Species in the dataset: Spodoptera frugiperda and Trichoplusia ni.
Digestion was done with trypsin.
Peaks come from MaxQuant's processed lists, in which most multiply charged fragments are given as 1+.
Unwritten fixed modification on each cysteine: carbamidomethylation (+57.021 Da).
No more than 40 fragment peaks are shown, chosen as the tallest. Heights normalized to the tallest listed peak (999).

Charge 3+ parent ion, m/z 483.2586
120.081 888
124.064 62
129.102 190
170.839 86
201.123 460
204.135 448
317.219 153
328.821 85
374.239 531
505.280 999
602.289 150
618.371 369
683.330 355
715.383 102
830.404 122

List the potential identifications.
DIKPDNFLMGLGK
Confidence: confident, 99%

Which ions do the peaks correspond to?
| m/z | ion |
|---|---|
| 120.081 | Imm-F |
| 129.102 | y1-H2O |
| 201.123 | a2 |
| 204.135 | y2 |
| 317.219 | y3 |
| 374.239 | y4 |
| 505.280 | y5 |
| 618.371 | y6 |
| 683.330 | b6 |
| 830.404 | b7 |